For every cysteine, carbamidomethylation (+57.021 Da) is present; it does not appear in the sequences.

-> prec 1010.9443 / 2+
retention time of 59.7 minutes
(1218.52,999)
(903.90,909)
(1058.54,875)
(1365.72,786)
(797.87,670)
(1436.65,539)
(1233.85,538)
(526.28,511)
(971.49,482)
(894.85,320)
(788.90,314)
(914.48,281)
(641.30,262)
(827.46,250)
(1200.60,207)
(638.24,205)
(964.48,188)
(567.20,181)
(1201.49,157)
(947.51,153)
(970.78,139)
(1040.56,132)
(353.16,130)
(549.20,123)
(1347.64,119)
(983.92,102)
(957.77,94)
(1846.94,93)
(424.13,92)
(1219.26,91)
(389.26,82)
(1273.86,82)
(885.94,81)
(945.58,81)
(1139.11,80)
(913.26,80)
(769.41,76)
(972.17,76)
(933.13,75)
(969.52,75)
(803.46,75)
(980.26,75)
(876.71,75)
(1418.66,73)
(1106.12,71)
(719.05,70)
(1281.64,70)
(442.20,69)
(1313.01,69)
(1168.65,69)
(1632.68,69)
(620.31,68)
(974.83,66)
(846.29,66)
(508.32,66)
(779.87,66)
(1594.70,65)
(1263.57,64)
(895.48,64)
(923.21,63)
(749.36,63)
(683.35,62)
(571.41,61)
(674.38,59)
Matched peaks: {"y3 +TLR": 389.26, "y4 +H": 526.28, "y5 +D": 641.30, "y6 +W": 827.46, "y7 +S": 914.48, "y8 +G": 971.49, "y9 +S": 1058.54, "y10 +C": 1218.52, "y11 +F": 1365.72, "y11 2+": 683.35, "y12 +A": 1436.65, "y12 2+": 719.05, "y13 2+ +T": 769.41, "y14 +G": 1594.70, "y14 2+": 797.87, "y16 2+ +PD": 903.90, "y17 2+ +S": 947.51, "b8": 803.46, "b15": 1632.68, "b17 +TL": 1846.94, "y4-H2O": 508.32, "y9-H2O": 1040.56, "y10-H2O": 1200.60, "y11-H2O": 1347.64, "y11-H2O 2+": 674.38, "y12-H2O": 1418.66, "y14-H2O 2+": 788.90, "b6-H2O": 567.20, "b7-H2O": 638.24}
Candidate sequences:
1) [Formyl]-VSPDGTAFCSGSWDHTLR, probable
Formula: C86H125N25O30S
Calculated mass: 2019.8745 Da
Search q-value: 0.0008
Measured neutral mass: 2019.874 Da
Residues the ladder does not order: P3-D4, T16-L17

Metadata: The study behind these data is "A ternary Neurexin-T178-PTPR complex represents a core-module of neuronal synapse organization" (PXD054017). The study's record names Mus musculus and Rattus norvegicus. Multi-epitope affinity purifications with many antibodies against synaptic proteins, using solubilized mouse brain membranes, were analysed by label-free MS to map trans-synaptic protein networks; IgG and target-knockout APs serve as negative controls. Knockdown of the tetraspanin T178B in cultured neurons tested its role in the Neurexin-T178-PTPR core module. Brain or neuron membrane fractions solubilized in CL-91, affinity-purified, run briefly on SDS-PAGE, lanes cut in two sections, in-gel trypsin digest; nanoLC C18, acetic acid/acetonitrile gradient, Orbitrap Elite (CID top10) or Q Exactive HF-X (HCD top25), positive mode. The protease here was trypsin. Fragmentation by CID. The fragment scans are low resolution (about ±0.5 m/z).